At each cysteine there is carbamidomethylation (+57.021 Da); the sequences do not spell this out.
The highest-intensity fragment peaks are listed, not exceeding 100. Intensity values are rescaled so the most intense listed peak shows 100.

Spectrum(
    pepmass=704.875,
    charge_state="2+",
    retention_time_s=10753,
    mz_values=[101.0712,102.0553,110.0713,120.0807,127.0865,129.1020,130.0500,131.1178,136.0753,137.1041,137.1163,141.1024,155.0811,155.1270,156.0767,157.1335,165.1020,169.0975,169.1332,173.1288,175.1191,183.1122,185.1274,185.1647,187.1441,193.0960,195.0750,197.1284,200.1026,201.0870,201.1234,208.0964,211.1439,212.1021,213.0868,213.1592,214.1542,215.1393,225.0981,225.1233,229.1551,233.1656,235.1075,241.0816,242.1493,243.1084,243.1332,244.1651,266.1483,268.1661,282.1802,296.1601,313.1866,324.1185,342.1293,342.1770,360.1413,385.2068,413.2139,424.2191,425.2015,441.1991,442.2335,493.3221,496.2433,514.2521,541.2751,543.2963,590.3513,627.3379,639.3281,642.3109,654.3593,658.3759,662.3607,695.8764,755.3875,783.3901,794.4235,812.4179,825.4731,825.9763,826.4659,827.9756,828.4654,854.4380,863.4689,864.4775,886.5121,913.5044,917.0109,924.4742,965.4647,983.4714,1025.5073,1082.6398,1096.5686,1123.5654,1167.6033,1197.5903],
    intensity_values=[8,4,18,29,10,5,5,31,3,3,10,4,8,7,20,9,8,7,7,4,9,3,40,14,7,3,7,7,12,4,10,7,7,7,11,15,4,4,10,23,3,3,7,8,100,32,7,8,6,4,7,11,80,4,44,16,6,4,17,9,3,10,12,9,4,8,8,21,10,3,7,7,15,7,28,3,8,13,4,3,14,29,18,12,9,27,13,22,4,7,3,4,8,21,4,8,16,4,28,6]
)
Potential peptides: {"IQALEAELQAVSH": "99%"}
Mods: none; Molecular formula: C61H101N17O21; Cleavages seen: 11 of 12; Protein: Golgin subfamily A member 3 (GOLGA3, Q08378); Position in protein: 1044-1056; Taxon: Homo sapiens; Residues the ladder does not order: I1-Q2
Ions assigned:
101.0712 → Imm-Q
102.0553 → Imm-E
110.0713 → Imm-H
156.0767 → y1
214.1542 → a2
225.0981 → y2-H2O
225.1233 → b2-NH3
242.1493 → b2
243.1084 → y2
296.1601 → b3-NH3
313.1866 → b3
342.1770 → y3
385.2068 → ALEA internal
413.2139 → y4
541.2751 → y5
639.3281 → y12-H2O²⁺
654.3593 → y6
695.8764 → precursor-H2O²⁺
755.3875 → b7
783.3901 → y7
854.4380 → y8
965.4647 → y9-H2O
983.4714 → y9
1096.5686 → y10
1167.6033 → y11

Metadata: Taxon: Homo sapiens. The sample: material: formalin-fixed paraffin-embedded tumor tissue; clinical group: diffuse large B-cell lymphoma; mixed: patient tumor and super-SILAC cell line standard; extract: tryptic peptides, strong anion exchange fractionation. Fragmentation = HCD.